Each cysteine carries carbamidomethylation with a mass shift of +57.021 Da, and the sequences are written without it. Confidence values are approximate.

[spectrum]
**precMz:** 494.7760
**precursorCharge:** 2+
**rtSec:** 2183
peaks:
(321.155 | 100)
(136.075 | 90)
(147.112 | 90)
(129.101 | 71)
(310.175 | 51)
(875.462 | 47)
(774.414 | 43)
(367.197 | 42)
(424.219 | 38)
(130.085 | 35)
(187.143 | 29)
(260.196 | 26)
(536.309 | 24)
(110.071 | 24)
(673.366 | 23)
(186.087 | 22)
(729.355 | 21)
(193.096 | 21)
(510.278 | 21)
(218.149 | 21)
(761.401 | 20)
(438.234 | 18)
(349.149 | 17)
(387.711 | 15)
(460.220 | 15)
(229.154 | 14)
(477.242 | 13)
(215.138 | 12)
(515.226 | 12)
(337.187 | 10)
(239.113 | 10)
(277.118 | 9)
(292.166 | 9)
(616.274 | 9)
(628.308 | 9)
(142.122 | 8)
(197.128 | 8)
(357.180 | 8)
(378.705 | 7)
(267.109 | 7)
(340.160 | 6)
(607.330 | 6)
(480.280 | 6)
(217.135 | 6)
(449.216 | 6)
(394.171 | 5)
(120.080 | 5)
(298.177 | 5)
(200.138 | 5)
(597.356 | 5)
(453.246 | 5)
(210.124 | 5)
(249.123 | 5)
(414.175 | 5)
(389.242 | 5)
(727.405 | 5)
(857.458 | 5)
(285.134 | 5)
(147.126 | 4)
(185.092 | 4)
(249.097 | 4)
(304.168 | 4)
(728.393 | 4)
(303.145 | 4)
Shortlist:
1. ITTHFELK (prob. 0.99)
Mods: none; Molecular formula: C46H73N11O13; Theoretical neutral mass: 987.5389 Da; Cleavages seen: 7 of 7; From protein: GTP:AMP phosphotransferase AK3, mitochondrial (AK3, Q9UIJ7); Protein positions: 27-34; Neutral mass: 987.537 Da; Order taken from the database: none
Peak identities: 147.112: y1 | 260.196: y2 | 389.242: y3 | 536.309: y4 | 673.366: y5 | 337.187: y5^2 | 774.414: y6 | 387.711: y6^2 | 875.462: y7 | 438.234: y7^2 | 215.138: b2 | 453.246: b4 | 729.355: b6 | 129.101: y1-18 | 130.085: y1-17 | 378.705: y6-18^2 | 857.458: y7-18 | 197.128: b2-18 | 298.177: b3-18 | 187.143: a2 | 340.160: int. TTH | 414.175: int. HFE | 515.226: int. THFE | 110.071: H immonium | 120.080: F immonium

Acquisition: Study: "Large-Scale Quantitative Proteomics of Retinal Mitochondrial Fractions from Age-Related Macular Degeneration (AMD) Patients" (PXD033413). The sample was obtained from Homo sapiens. Sample conditions: material: retinal pigment epithelium, organelle-enriched fraction; clinical group: no AMD (Minnesota Grading System stage 1). The sample was digested using trypsin. Which instrument? Orbitrap Fusion Lumos.